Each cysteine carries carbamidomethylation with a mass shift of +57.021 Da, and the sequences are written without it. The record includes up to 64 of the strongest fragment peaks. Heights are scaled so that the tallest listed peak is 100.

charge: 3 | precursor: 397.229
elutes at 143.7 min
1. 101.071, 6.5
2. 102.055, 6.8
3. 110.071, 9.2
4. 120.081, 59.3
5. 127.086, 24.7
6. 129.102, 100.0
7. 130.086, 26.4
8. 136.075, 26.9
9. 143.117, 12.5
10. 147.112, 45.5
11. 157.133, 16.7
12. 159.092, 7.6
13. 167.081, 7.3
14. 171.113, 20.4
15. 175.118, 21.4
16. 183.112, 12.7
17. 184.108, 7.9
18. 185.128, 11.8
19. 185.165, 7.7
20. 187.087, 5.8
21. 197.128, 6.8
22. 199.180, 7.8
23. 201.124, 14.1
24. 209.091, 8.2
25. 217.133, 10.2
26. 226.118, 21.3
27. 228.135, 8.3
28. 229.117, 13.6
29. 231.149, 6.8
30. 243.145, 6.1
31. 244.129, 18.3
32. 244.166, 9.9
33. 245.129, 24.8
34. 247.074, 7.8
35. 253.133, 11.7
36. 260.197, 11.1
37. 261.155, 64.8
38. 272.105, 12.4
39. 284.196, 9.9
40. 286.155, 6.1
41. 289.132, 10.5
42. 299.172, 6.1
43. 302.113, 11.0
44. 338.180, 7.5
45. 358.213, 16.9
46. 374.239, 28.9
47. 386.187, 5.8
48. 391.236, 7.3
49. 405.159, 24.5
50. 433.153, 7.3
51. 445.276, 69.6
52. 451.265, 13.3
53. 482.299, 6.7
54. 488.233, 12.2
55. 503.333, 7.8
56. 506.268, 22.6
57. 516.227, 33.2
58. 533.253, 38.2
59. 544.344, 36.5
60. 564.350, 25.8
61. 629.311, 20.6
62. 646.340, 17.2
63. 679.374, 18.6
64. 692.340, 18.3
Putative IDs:
1. KCPFIVALNK [very high, 99%]
Modified residues: only the fixed ones
Explained intensity: 64%
Backbone bonds with an ion: 8 of 9
From protein: Eukaryotic translation initiation factor 5B (EIF5B, O60841)
Location: 748-757
Matched peaks:
147.112	y1+
261.155	y2+
374.239	y3+
445.276	y4+
544.344	y5+
289.132	b2+
386.187	b3+
533.253	b4+
646.340	b5+
129.102	y1-H2O+
130.086	y1-NH3+
243.145	y2-H2O+
244.129	y2-NH3+
272.105	b2-NH3+
516.227	b4-NH3+
629.311	b5-NH3+
143.117	internal VA-CO
157.133	internal AL-CO
171.113	internal VA
185.128	internal AL
217.133	internal PF-CO
228.135	internal LN
245.129	internal PF
284.196	internal IVA
299.172	internal ALN
358.213	internal PFI
405.159	internal CPF
120.081	immonium F

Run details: The analysed material came from Homo sapiens. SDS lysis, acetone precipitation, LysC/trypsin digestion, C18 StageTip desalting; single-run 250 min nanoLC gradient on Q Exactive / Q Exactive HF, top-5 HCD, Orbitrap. Sample conditions: material: cell line; strain: TYKNUCP. Digestion was done with trypsin. The spectra were recorded with HCD fragmentation.